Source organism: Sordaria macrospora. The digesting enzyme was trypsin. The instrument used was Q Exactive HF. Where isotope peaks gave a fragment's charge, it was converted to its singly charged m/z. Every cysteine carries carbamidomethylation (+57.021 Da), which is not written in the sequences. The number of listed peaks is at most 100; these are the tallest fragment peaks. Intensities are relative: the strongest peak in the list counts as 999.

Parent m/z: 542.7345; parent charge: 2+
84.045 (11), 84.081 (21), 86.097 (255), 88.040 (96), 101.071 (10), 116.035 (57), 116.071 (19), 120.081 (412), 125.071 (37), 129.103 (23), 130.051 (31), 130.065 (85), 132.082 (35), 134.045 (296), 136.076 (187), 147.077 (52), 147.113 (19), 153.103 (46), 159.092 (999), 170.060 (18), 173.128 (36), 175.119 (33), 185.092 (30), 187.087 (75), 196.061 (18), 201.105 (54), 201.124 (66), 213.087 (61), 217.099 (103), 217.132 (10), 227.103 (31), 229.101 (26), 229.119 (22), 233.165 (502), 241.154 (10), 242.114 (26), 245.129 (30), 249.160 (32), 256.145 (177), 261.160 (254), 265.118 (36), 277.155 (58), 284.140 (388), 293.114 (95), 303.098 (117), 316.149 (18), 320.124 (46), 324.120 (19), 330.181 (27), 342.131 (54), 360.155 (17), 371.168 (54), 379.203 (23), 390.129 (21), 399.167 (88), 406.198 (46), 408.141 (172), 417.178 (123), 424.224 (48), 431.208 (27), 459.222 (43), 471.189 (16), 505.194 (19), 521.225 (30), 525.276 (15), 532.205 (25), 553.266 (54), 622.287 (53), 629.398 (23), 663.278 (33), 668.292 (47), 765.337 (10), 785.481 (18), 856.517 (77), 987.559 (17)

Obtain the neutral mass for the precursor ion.
1083.454 Da, the result of (m/z minus 1.00728) times 2.

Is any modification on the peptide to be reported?
None to report.

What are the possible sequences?
#1 FLYEDPWD, confident

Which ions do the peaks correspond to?
159.09 imm W
233.17 a2
120.08 imm F
284.14 internal PW
134.05 y1
86.10 imm L/I
261.16 b2
136.08 imm Y
256.15 internal PW-CO
408.14 internal YED
417.18 y3
88.04 imm D
293.11 internal YE
399.17 y3-H2O
213.09 internal DP
277.16 internal LY
116.04 y1-H2O
553.27 b4
342.13 internal EDP
424.22 b3
668.29 b5
406.20 internal LYE
320.12 y2
265.12 internal YE-CO
249.16 internal LY-CO
521.23 internal LYED
185.09 internal DP-CO
532.21 y4
390.13 internal YED-H2O
505.19 internal YEDP
324.12 internal EDP-H2O
84.05 imm E-H2O

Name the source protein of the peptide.
Pyruvate carboxylase (SMACR_05967, A0A8S8ZUM7), residues 591 to 598.

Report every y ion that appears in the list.
y1, y2, y3 and y4.

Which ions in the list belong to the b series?
b2, b3, b4 and b5.

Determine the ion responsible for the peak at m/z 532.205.
At m/z 532.205: y4, corresponding to the last 4 residues (DPWD), charge 1+.